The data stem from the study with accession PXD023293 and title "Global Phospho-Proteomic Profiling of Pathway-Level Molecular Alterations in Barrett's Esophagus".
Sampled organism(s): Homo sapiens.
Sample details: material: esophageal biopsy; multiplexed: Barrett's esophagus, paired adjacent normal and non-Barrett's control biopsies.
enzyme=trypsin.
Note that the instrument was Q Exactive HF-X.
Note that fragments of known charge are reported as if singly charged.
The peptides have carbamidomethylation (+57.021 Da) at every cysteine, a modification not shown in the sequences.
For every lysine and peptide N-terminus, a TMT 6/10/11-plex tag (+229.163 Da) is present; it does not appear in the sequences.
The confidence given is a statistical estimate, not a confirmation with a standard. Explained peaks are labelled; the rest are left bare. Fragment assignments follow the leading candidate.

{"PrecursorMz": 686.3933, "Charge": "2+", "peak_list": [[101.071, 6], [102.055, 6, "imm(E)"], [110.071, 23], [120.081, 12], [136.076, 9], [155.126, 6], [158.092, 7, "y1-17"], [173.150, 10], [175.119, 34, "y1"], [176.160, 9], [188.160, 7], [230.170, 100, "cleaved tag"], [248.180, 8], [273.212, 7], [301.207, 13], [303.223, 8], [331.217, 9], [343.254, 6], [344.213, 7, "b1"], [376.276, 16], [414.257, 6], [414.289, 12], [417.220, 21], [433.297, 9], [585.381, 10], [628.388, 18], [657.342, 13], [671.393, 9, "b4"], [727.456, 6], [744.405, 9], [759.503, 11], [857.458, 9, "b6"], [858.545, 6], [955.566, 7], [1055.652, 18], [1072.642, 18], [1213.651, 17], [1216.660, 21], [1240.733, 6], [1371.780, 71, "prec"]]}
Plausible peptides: {"NVLDGELLNR": "very likely, 90%"}
Formula: C56[13C]4H103N16[15N]O19
Error: -0.0 ppm
Bonds covered: 4 of 9
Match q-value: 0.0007
Protein: Cleavage and polyadenylation specificity factor subunit 1 (CPSF1, Q10570)
Protein's organism: Homo sapiens
Measured neutral mass: 1370.772 Da